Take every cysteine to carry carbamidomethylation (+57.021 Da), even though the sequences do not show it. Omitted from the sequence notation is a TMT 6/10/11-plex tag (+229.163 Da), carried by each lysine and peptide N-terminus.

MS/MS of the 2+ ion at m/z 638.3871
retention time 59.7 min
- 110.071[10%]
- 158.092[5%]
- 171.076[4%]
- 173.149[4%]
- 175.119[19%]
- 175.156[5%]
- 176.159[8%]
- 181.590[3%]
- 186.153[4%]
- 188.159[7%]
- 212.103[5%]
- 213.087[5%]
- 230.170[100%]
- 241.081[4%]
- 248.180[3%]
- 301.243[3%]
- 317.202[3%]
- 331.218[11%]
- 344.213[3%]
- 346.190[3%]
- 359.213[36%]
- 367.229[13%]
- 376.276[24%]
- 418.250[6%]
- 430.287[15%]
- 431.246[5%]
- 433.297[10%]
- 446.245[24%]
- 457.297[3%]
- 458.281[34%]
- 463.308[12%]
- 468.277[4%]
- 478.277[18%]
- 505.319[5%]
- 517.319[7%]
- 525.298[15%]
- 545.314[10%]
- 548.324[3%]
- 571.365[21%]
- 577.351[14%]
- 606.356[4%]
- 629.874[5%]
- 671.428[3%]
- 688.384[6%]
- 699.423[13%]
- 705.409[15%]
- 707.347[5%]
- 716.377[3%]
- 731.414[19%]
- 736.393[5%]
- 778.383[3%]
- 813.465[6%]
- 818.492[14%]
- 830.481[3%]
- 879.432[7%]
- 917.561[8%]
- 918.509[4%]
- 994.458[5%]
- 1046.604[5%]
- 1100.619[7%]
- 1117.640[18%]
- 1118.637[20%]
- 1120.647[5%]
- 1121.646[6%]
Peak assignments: y1+ at 376.276; y2+ at 463.308; y3+ at 577.351; y4+ at 705.409; y5+ at 818.492; y6+ at 917.561; b1+ at 359.213; b2+ at 458.281; b3+ at 571.365; b4+ at 699.423; b5+ at 813.465; y4-NH3+ at 688.384; a1+ at 331.218; a2+ at 430.287; a4+ at 671.428; prec-NH3++ at 629.874; tag ion at 230.170
Candidate: EVIQNSK (99%)
Mods: only the fixed ones
Chemical formula: C50[13C]8H100N12[15N]2O17
Error: -0.3 ppm
Explained intensity: 50%
Cleavages seen: 6 of 6

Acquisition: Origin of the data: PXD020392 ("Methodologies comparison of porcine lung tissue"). Material from Sus scrofa domesticus was analysed. Experimental condition: material: lung tissue; tmt mix: control and hydrogen sulfide inhalation lung samples; fraction: fraction 4. Cleavage enzyme: trypsin. Instrument: Orbitrap Fusion Lumos (fragmentation by HCD).